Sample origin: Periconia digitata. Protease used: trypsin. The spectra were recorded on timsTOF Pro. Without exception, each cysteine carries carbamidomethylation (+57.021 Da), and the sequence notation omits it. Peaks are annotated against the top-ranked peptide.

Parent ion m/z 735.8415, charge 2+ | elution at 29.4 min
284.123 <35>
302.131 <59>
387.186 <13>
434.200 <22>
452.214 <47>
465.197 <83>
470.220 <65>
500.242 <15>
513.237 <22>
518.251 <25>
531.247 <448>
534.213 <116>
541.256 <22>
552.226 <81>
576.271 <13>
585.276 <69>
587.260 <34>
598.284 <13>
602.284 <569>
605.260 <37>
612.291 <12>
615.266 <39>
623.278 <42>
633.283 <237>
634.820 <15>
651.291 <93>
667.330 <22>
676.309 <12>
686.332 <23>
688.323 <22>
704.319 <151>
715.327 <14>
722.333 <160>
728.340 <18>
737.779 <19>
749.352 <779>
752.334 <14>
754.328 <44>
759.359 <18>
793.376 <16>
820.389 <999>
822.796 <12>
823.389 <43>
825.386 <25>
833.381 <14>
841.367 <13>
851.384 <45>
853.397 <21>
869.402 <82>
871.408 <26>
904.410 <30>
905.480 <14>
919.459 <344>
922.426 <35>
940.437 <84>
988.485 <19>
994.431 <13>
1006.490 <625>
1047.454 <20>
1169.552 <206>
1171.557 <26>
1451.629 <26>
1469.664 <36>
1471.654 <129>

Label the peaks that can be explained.
434.200 [y4], 531.247 [y5 +P], 602.284 [y6 +A], 749.352 [y7 +F], 820.389 [y8 +A], 919.459 [y9 +V], 1006.490 [y10 +S], 1169.552 [y11 +Y], 585.276 [y11++], 634.820 [y12++ +V], 302.131 [b3 +DSV], 465.197 [b4 +Y], 552.226 [b5 +S], 651.291 [b6 +V], 722.333 [b7 +A], 869.402 [b8 +F], 940.437 [b9 +A], 513.237 [y5-H2O], 988.485 [y10-H2O], 576.271 [y11-H2O++], 284.123 [b3-H2O], 534.213 [b5-H2O], 633.283 [b6-H2O], 704.319 [b7-H2O], 851.384 [b8-H2O], 922.426 [b9-H2O]

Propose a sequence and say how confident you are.
DSVYSVAFAPSGDR (confident)

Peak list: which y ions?
y4, y5, y6, y7, y8, y9, y10, y11 and y12.

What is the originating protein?
Transcriptional repressor Tup1 N-terminal domain-containing protein (PDIGIT_LOCUS6484, A0A9W4UEJ3), residues 465 to 478.